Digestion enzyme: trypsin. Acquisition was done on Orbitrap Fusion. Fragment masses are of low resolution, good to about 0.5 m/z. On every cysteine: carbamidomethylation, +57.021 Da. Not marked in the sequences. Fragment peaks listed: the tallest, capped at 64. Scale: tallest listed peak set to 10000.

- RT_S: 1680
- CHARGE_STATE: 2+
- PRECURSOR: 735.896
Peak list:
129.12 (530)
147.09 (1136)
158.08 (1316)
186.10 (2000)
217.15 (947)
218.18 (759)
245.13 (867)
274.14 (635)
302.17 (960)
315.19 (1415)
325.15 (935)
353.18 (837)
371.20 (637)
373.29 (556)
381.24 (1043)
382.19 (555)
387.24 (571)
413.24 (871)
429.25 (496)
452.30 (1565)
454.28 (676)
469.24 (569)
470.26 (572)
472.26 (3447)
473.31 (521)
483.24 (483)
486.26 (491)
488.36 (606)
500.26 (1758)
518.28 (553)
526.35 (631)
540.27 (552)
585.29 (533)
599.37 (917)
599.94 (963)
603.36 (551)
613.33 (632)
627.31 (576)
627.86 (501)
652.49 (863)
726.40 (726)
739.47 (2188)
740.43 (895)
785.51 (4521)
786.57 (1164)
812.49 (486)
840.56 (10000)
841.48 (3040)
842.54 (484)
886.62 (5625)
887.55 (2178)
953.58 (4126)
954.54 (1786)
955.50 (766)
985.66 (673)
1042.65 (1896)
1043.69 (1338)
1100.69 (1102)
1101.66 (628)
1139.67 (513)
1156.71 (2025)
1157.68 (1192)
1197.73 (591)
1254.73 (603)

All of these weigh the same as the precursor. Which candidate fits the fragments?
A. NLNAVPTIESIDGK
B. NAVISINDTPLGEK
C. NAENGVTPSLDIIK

NAENGVTPSLDIIK, choice C.

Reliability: 0.99
Fragment annotation: 147.09 (y1), 373.29 (y3), 488.36 (y4), 785.51 (y7), 886.62 (y8), 985.66 (y9), 1042.65 (y10), 1156.71 (y11), 186.10 (b2), 315.19 (b3), 429.25 (b4), 486.26 (b5), 585.29 (b6), 129.12 (y1-H2O), 470.26 (y4-H2O), 1139.67 (y11-NH3), 469.24 (b5-NH3), 158.08 (a2), 786.57 (y7 isotope), 887.55 (y8 isotope), 1043.69 (y10 isotope), 1157.68 (y11 isotope)